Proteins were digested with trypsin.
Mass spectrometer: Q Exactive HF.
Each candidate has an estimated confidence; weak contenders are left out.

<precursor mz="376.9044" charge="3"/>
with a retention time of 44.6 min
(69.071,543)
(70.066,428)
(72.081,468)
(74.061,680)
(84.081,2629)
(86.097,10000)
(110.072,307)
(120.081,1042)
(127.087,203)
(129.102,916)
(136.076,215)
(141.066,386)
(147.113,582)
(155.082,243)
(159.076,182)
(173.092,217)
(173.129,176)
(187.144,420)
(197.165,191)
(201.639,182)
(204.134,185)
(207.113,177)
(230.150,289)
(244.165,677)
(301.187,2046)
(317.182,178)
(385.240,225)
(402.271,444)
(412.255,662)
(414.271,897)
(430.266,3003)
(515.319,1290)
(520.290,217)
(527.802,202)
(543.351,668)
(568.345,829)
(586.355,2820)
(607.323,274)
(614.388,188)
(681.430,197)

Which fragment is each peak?
147.113,y1 +K
74.061,y1 2+
244.165,y2 +P
301.187,y3 +G
414.271,y4 +I
515.319,y5 +T
586.355,y6 +A
230.150,b2 +KT
317.182,b3 +S
430.266,b4 +I
543.351,b5 +I
614.388,b6 +A
129.102,y1-H2O
568.345,y6-H2O
681.430,y7-H2O
412.255,b4-H2O
402.271,a4
127.087,int(GP-CO)
155.082,int(GP)
173.092,int(AT)
70.066,imm P
84.081,imm K-NH3
86.097,imm L/I

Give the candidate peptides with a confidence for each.
KTSIIATIGPK
Probability correct: 99%
Not ruled out: -